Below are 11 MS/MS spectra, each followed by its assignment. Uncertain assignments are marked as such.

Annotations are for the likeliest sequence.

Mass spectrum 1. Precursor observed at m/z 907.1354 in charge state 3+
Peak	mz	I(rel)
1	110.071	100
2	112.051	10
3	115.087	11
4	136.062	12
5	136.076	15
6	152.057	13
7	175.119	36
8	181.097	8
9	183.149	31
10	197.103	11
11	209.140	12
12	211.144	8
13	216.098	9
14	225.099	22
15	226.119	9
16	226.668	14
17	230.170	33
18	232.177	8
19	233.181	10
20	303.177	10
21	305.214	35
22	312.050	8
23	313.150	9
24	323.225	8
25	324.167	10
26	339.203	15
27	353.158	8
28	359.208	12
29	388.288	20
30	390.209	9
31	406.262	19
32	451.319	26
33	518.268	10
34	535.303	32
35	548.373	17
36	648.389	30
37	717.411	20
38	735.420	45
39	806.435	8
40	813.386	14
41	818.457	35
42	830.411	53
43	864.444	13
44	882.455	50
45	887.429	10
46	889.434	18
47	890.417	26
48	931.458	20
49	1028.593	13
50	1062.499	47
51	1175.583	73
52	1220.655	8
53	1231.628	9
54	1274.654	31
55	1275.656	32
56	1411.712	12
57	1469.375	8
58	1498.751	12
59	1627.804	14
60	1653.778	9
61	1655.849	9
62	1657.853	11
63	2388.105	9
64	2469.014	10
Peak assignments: 110.07 -> imm(H) | 175.12 -> y1 | 183.15 -> internal-PI-CO | 197.10 -> internal-SH-CO | 211.14 -> internal-PI | 216.10 -> internal-QS | 225.10 -> internal-SH | 226.12 -> internal-PQ | 303.18 -> y3 | 305.21 -> whole tag | 313.15 -> internal-PQS | 324.17 -> internal-SHV | 339.20 -> internal-PIQ | 353.16 -> internal-QSH | 390.21 -> y4 | 406.26 -> b1 | 518.27 -> y5 | 535.30 -> b2 | 648.39 -> b3 | 717.41 -> b4-H2O | 735.42 -> b4 | 813.39 -> y8-NH3 | 818.46 -> b5-CH4SO | 830.41 -> y8 | 864.44 -> b5-H2O | 882.46 -> b5 | 931.46 -> y9 | 1028.59 -> b7-CH4SO | 1062.50 -> y10 | 1175.58 -> y11 | 1220.66 -> b8 | 1274.65 -> y12 | 1275.66 -> y12 M+1 | 1411.71 -> y13 | 1498.75 -> y14
Rank 1: (+304.21)-TELSM(+15.99)PIQSHVIMTPQSQSAGR via the M+1 peak [firm]
Chemical formula: C108[13C]7H193N31[15N]2O38S2 | Share of listed intensity explained: 70% | Protein match: Cyclic AMP-dependent transcription factor ATF-7 (ATF7, P17544)

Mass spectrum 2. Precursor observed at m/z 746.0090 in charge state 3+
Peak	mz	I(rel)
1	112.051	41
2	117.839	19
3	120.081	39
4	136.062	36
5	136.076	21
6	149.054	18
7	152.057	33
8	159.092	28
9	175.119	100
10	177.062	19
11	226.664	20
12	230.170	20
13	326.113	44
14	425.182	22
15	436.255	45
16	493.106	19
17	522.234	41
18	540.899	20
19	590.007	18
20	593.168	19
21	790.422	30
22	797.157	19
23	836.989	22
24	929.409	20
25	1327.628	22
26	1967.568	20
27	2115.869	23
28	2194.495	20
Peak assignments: 120.08 -> imm(F) | 159.09 -> imm(W) | 175.12 -> y1 | 326.11 -> y2 | 425.18 -> y3 | 436.26 -> b1 | 522.23 -> y4 | 790.42 -> b4
Rank 1: (+304.21)-MPWAM(+15.99)IWDFSEPVC(+47.98)R [tentative]

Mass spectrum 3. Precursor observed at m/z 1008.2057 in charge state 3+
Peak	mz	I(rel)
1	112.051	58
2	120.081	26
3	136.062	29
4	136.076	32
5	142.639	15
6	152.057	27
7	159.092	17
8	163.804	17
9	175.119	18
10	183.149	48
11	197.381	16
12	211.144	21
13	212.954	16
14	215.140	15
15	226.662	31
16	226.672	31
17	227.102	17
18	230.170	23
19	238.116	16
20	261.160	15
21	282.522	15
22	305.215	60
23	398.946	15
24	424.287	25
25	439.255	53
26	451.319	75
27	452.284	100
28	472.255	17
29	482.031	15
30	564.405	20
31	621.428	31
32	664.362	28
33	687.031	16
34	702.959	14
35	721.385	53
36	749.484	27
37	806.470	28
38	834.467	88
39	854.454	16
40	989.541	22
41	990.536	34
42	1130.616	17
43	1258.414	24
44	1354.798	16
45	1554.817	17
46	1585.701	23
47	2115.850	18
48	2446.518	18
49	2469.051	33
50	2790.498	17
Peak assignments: 120.08 -> imm(F) | 305.22 -> whole tag | 424.29 -> a1 | 439.26 -> internal-PLLD | 451.32 -> y1 | 452.28 -> b1 | 564.41 -> y2 | 621.43 -> y3 | 664.36 -> b3 | 721.39 -> b4 | 749.48 -> y4 | 806.47 -> a5 | 834.47 -> b5
Rank 1: (+304.21)-FPDGIPLLDPIDDM(+15.99)GIQDQGLK(+304.21) via the M+1 peak [good]
Chemical formula: C123[13C]14H219N27[15N]4O42S | Share of listed intensity explained: 43% | Protein match: Exosome RNA helicase MTR4 (MTREX, P42285)

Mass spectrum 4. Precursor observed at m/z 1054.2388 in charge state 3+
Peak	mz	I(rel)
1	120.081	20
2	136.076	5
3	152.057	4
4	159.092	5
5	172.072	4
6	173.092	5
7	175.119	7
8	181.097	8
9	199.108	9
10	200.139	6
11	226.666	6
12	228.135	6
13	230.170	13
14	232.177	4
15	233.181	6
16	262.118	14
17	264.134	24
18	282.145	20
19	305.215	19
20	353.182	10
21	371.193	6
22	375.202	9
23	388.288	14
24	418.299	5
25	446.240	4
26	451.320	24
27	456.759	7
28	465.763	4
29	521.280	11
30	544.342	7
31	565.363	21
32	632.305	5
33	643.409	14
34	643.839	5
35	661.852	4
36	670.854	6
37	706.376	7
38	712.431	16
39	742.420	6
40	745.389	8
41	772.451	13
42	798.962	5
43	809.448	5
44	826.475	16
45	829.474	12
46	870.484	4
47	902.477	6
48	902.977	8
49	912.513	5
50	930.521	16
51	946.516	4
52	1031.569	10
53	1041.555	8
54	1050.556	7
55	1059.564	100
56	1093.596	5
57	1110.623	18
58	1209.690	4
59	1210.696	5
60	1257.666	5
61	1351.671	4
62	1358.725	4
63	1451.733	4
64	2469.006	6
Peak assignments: 136.08 -> imm(Y) | 159.09 -> imm(W) | 175.12 -> y1 | 305.22 -> whole tag | 418.30 -> b1 | 742.42 -> b9++ | 798.96 -> b10++ | 1050.56 -> y9 | 1209.69 -> b17-H2O++ | 1351.67 -> y11
Rank 1: (+304.21)-LASGSK(+304.21)DTDIIVWDVINESGLYR via the M+1 peak [good]
Chemical formula: C129[13C]14H229N31[15N]4O44 | Share of listed intensity explained: 10% | Protein match: WD repeat-containing protein 3 (WDR3, Q9UNX4)

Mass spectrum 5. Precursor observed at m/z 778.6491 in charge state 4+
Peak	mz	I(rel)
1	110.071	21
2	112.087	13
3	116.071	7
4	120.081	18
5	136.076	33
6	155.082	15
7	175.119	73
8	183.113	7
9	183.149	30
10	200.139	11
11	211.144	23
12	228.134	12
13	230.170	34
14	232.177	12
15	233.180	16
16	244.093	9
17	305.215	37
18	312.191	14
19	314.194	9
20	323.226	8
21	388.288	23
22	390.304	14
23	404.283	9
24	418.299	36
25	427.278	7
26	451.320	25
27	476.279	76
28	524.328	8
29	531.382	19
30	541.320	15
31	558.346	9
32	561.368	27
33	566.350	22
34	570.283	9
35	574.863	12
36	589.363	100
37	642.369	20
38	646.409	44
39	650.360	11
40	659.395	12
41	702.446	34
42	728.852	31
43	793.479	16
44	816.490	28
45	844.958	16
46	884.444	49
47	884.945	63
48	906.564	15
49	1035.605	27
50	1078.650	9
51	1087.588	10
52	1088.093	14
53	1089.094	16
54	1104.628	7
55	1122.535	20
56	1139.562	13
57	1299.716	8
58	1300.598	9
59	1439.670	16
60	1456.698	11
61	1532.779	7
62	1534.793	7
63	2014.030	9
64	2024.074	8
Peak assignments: 112.09 -> imm(R-NH3) | 136.08 -> imm(Y) | 175.12 -> y1 | 244.09 -> internal-N(+0.98)GA | 305.22 -> whole tag | 312.19 -> internal-PLT | 314.19 -> y2-NH3 | 476.28 -> b2 | 561.37 -> a3 | 570.28 -> y9++ | 589.36 -> b3 | 702.45 -> b4 | 728.85 -> y12++ | 816.49 -> b5 | 884.44 -> y15++ | 884.95 -> y15++ M+1 | 1122.54 -> y9-NH3 | 1139.56 -> y9 | 1439.67 -> y12-NH3 | 1456.70 -> y12
Rank 1: (+304.21)-GNILNLN(+0.98)GAGDPLTPGYPANEYAYRR [good] / (+304.21)-GNILNLNGAGDPLTPGYPANEYAYRR via the M+1 peak [speculative]
A deamidated peptide is hard to tell from a heavier isotope of the unmodified one.
Chemical formula: C132[13C]7H212N36[15N]2O43 | Share of listed intensity explained: 49% | Protein match: Glutamate carboxypeptidase 2 (FOLH1, Q04609)

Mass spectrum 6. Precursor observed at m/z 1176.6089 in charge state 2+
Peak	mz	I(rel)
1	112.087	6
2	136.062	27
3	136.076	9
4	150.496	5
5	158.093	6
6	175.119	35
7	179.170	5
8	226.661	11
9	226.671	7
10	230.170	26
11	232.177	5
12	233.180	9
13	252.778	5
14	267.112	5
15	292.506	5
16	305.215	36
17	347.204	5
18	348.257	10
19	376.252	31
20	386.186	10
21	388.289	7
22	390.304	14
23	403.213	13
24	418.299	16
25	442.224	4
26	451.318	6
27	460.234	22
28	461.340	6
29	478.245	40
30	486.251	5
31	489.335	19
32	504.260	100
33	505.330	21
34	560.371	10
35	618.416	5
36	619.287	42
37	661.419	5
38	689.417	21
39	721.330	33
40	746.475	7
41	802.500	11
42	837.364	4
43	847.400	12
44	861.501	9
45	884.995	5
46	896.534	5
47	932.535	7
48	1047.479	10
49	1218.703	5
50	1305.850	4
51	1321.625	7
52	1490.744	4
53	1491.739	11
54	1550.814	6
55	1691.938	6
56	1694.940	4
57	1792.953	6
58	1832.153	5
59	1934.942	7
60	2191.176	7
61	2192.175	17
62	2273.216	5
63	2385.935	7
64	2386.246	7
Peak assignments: 112.09 -> imm(R-NH3) | 158.09 -> y1-NH3 | 175.12 -> y1 | 305.22 -> whole tag | 347.20 -> y3 | 390.30 -> a1 | 418.30 -> b1 | 460.23 -> y4-H2O | 478.25 -> y4 | 505.33 -> b2 | 618.42 -> b3 | 721.33 -> y6 | 746.48 -> b4 | 861.50 -> b5 | 932.54 -> b6
Rank 1: (+304.21)-LSLQDAVSQGVIDQDMATR via the M+1 peak [fair] / (+304.21)-LSLQDAVSQ(+0.98)GVIDQDMATR [speculative]
A deamidated peptide is hard to tell from a heavier isotope of the unmodified one.
Protein match: Desmoplakin (DSP, P15924)

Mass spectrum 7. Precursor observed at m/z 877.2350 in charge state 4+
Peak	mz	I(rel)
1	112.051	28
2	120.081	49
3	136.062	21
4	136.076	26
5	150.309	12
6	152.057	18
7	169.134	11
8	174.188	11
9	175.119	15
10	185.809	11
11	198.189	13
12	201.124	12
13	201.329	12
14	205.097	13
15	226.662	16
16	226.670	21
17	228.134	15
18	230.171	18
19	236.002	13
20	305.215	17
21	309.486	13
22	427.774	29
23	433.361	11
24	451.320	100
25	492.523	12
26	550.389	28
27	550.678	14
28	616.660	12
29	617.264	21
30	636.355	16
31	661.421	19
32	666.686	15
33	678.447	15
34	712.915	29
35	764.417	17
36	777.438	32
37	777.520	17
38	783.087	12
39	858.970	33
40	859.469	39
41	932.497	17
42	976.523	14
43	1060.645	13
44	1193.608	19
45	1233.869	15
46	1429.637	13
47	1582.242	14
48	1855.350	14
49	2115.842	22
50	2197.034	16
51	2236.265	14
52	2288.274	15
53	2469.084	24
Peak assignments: 120.08 -> imm(F) | 136.08 -> imm(Y) | 305.22 -> whole tag | 451.32 -> y1 | 550.39 -> y2 | 636.36 -> b3 | 661.42 -> y3-NH3 | 678.45 -> y3 | 712.92 -> b7++ | 764.42 -> b4 | 777.44 -> b8++ | 777.52 -> y4 | 858.97 -> b9++ | 859.47 -> b9++ M+1 | 932.50 -> b10++ | 976.52 -> y14++
Rank 1: (+304.21)-TTEQDLK(+304.21)EYFSTFGEVLMVQVK(+304.21) via the M+1 peak [good]
Chemical formula: C141[13C]21H257N29[15N]6O47S | Share of listed intensity explained: 45% | Protein match: TAR DNA-binding protein 43 (TARDBP, Q13148)

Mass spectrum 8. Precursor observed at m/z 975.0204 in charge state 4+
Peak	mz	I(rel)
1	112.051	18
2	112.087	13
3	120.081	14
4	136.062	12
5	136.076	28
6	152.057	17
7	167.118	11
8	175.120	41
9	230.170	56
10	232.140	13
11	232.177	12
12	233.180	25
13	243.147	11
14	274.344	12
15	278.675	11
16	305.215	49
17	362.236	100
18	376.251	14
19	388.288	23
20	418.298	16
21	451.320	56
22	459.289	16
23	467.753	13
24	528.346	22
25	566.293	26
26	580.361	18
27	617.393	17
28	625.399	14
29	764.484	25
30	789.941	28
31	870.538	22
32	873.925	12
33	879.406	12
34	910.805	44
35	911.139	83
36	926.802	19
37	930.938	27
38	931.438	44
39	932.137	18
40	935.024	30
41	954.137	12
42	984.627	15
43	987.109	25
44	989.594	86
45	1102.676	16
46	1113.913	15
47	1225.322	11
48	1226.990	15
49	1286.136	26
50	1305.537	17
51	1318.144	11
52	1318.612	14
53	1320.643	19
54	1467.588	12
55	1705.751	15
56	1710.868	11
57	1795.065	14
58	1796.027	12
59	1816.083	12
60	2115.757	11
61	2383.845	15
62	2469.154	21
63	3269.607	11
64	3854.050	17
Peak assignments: 112.09 -> imm(R-NH3) | 305.22 -> whole tag | 362.24 -> b1 | 451.32 -> y1 | 459.29 -> b2 | 528.35 -> a3 | 580.36 -> y2 | 764.48 -> y4 | 870.54 -> internal-PSVGPK(+304.21) | 932.14 -> b21+++ | 989.59 -> y6 | 1102.68 -> y7
Rank 1: (+304.21)-GPPPPPGDENREM(+15.99)DDPSVGPK(+304.21)IPQALEK(+304.21) via the M+1 peak [fair] / (+304.21)-GPPPPPGDEN(+0.98)REM(+15.99)DDPSVGPK(+304.21)IPQALEK(+304.21) [speculative]
A deamidated peptide is hard to tell from a heavier isotope of the unmodified one.
Protein match: Splicing factor 3B subunit 2 (SF3B2, Q13435)

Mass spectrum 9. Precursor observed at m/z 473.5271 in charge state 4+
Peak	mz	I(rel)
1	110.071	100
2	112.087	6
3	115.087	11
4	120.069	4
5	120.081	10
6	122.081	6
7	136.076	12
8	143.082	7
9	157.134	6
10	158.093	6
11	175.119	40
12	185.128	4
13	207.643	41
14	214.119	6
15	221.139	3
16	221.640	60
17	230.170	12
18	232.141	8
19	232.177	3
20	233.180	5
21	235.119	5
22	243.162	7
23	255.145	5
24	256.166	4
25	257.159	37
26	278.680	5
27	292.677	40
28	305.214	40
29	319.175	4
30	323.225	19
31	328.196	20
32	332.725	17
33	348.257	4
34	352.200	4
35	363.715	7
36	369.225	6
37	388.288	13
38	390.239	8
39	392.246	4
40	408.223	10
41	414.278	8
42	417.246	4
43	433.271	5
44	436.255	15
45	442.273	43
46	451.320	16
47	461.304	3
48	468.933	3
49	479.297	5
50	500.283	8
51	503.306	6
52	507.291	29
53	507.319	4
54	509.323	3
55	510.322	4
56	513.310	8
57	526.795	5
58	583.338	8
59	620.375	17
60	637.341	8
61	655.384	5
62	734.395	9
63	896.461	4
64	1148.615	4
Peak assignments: 110.07 -> imm(H) | 112.09 -> imm(R-NH3) | 115.09 -> internal-AA-CO | 143.08 -> internal-AA | 157.13 -> internal-AL-CO | 185.13 -> internal-AL | 214.12 -> internal-AAA | 221.64 -> b1++ | 256.17 -> internal-AAL | 257.16 -> b2++ | 292.68 -> b3++ | 305.21 -> whole tag | 328.20 -> b4++ | 332.73 -> y3++ | 363.72 -> b5++ | 390.24 -> y4++ | 414.28 -> a1 | 442.27 -> b1 | 451.32 -> y1 | 513.31 -> b2 | 526.80 -> y7++ | 583.34 -> y8++ | 655.38 -> b4
Rank 1: (+304.21)-HAAAALAAMN(+0.98)GRK(+304.21) [good]
Chemical formula: C69[13C]14H141N21[15N]4O22S | Share of listed intensity explained: 56% | Protein match: Cytotoxic granule associated RNA binding protein TIA1 (TIA1, P31483)

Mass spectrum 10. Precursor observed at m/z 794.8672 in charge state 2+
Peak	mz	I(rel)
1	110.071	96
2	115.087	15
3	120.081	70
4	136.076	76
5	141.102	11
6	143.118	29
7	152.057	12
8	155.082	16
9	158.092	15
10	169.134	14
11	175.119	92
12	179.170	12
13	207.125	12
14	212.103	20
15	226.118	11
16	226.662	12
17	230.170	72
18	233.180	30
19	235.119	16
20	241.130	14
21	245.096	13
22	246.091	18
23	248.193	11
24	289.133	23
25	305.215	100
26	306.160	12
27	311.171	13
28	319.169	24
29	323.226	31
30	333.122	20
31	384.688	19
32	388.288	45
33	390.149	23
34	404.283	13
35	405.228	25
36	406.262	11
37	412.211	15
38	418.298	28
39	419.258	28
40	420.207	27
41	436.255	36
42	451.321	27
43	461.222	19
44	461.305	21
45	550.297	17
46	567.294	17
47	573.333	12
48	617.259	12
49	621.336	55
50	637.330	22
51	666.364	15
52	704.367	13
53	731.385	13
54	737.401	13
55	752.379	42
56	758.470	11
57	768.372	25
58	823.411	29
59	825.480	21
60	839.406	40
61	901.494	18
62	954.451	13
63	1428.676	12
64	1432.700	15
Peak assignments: 305.22 -> whole tag | 436.26 -> b1 | 621.34 -> b3 | 752.38 -> b4 | 823.41 -> b5 | 954.45 -> b6
Rank 1: (+304.21)-MGQMAMGGAM(+15.99)GIN [tentative] / (+304.21)-MGQM(+15.99)AMGGAMGIN [speculative]
Too few site-determining ions to place the modification firmly.

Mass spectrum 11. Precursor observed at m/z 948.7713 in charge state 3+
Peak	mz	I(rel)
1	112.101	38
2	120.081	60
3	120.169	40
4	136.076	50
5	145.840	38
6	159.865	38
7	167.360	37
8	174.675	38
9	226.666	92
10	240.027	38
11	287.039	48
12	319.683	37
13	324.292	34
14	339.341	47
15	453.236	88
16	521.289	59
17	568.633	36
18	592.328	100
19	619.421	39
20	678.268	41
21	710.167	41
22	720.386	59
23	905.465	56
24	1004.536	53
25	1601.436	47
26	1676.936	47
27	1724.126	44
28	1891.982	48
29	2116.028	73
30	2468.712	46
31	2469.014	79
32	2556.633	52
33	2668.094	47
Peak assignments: 136.08 -> imm(Y) | 453.24 -> b6-NH3++ | 905.47 -> b6-NH3 | 1004.54 -> b7-NH3
Rank 1: (+304.21)-SRASTDVEM(+15.99)TSSAYRDTSDSDSR [speculative] / (+304.21)-EASENETDMEDPREIQTDSWR via the M+2 peak [speculative]
More than one sequence is compatible with the scan.

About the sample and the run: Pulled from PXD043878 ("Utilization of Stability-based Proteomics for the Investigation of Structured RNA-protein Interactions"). Material from Homo sapiens was analysed. LNCaP nuclear lysates treated with RNA ligands; SPROX, TPP or triple helix pulldown; iFASP digestion, TMT 16-plex labelling, offline C18 cleanup; LC-MS/MS on Orbitrap Exploris 480. Recorded for this sample: strain: LNCaP; material: nuclear lysate. The enzyme used for digestion was trypsin. Instrument and fragmentation method: Orbitrap Exploris 480, HCD.